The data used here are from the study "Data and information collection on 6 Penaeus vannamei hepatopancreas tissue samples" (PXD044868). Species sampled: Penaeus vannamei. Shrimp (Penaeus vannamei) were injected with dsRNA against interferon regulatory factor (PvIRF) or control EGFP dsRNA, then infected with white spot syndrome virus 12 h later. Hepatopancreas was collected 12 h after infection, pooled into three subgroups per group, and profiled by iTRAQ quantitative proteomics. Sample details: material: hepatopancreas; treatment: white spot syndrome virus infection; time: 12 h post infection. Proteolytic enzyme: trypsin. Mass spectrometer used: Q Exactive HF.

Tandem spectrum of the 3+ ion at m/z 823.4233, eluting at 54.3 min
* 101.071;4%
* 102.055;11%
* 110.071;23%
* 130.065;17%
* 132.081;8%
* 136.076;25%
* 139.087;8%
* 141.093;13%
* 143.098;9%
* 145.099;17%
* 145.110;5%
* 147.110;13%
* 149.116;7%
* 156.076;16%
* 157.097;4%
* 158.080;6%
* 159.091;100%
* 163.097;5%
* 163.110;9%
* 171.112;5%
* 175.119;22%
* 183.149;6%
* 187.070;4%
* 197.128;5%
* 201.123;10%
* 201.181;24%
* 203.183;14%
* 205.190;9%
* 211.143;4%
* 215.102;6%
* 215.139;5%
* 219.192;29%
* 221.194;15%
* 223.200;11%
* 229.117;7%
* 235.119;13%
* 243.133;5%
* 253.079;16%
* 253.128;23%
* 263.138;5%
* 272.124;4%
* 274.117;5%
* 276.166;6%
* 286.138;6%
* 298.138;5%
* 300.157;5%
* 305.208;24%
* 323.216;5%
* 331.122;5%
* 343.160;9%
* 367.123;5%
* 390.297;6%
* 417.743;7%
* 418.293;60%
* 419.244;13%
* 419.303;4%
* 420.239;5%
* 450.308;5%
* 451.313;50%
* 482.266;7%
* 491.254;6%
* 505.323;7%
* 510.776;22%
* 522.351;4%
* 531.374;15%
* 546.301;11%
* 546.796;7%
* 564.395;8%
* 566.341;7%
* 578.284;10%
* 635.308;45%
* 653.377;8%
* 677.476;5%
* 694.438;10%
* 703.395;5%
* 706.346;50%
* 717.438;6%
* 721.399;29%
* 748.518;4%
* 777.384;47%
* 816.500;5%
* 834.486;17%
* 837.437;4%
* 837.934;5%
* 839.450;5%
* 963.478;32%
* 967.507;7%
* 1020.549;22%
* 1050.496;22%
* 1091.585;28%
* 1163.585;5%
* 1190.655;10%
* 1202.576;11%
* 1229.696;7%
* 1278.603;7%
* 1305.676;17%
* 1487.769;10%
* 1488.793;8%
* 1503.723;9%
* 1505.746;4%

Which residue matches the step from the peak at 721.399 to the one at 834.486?
The spacing comes out at 113.087. That corresponds to leucine or isoleucine (L/I), residue mass 113.084.

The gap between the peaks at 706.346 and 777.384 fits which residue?
The observed gap, 71.038, agrees with the residue mass of alanine (A), 71.037.

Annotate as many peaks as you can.
175.119 (y_1 +R), 276.166 (y_2 +T), 491.254 (y_4 +NT), 578.284 (y_5 +S), 635.308 (y_6 +G), 706.346 (y_7 +A), 777.384 (y_8 +A), 1050.496 (y_10 +SW), 1163.585 (y_11 +L), 1278.603 (y_12 +D), 1505.746 (y_15 +GAV), 418.293 (b_1 +(+304.21)-I), 505.323 (b_2 +S), 721.399 (b_4 +SE), 834.486 (b_5 +L), 1020.549 (b_7 +EG), 1091.585 (b_8 +A), 1190.655 (b_9 +V), 1305.676 (b_10 +D), 703.395 (b_4-H2O), 1487.769 (b_12-H2O), 390.297 (a_1), 171.112 (AV internal), 187.070 (EG internal), 201.123 (LS internal), 215.102 (VD internal), 215.139 (EL-CO internal), 229.117 (DL internal), 243.133 (EL internal), 274.117 (SW internal), 286.138 (AVD internal), 343.160 (GAVD internal), 102.055 (E immonium), 159.091 (W immonium)

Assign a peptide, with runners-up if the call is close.
(+304.21)-ISSELEGAVDLSWAAGSNTTR, 99%